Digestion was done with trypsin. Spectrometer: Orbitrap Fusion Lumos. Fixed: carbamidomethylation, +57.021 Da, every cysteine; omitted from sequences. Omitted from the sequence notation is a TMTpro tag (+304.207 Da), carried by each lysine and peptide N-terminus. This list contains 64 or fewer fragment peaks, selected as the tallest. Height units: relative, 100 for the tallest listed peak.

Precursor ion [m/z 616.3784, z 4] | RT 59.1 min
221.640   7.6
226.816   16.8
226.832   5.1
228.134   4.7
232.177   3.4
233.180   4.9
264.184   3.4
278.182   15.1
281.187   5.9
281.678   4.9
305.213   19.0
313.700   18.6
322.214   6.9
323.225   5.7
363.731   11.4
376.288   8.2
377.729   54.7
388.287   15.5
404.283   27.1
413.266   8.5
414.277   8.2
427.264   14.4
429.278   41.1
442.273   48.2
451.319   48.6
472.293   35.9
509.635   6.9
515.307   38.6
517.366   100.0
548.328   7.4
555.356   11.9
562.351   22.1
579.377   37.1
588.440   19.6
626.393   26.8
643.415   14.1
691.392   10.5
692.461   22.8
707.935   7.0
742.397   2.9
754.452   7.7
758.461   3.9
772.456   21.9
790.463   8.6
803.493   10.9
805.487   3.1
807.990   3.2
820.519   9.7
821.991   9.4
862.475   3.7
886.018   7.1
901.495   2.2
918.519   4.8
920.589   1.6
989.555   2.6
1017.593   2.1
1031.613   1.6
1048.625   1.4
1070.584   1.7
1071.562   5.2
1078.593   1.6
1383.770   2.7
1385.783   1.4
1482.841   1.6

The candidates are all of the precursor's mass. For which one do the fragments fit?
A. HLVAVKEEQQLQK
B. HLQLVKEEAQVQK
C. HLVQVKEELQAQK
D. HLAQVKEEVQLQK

D
How many b and y ions does each candidate match? 11 for A, 6 for B, 7 for C and 24 for D.

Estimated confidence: almost certain, 99%
Marked peaks: [(451.319, "y1"), (579.377, "y2"), (692.461, "y3"), (820.519, "y4"), (1048.625, "y6"), (805.487, "y8++"), (442.273, "b1"), (221.640, "b1++"), (555.356, "b2"), (278.182, "b2++"), (626.393, "b3"), (313.700, "b3++"), (754.452, "b4"), (377.729, "b4++"), (427.264, "b5++"), (643.415, "b6++"), (429.278, "b6+++"), (707.935, "b7++"), (472.293, "b7+++"), (772.456, "b8++"), (515.307, "b8+++"), (821.991, "b9++"), (548.328, "b9+++"), (886.018, "b10++"), (562.351, "y2-NH3"), (281.678, "y2-NH3++"), (803.493, "y4-NH3"), (1031.613, "y6-NH3"), (414.277, "a1"), (228.134, "QV internal"), (691.392, "KEE internal"), (790.463, "VKEE internal"), (305.213, "cleaved tag")]